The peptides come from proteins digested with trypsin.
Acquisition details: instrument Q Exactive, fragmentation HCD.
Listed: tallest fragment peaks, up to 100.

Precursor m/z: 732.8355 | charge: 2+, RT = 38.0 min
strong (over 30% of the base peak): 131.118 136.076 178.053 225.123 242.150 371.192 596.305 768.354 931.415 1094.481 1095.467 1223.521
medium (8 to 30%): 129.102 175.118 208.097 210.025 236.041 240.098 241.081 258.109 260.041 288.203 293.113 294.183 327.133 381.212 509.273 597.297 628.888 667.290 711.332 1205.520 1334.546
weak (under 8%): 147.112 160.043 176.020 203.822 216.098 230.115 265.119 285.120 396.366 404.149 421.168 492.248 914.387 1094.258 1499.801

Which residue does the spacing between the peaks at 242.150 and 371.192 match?
A residue mass of 129.043, that of glutamate (E), matches the observed gap of 129.042.

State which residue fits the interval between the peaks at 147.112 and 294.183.
Delta = 147.071; match: phenylalanine (F) (residue mass 147.068).

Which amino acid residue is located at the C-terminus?
That is lysine (K).

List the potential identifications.
IQEYYGDSQSFK
Confidence in the match: 99%

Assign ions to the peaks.
y8 at 931.415, b2 at 242.150, y10 at 1223.521, y7 at 768.354, y9 at 1094.481, Imm-Y at 136.076, y5 at 596.305, b3 at 371.192, b2-17 at 225.123, y11-18^2 at 667.290, QE internal at 258.109, y10-18 at 1205.520, y11-17 at 1334.546, y3 at 381.212, y1-18 at 129.102, y2 at 294.183, y6 at 711.332, y4 at 509.273, YY internal at 327.133, EY internal at 293.113, QE-18 internal at 240.098, y1 at 147.112, EY-28 internal at 265.119, SQ internal at 216.098, QE-28 internal at 230.115, y8-17 at 914.387, y4-17 at 492.248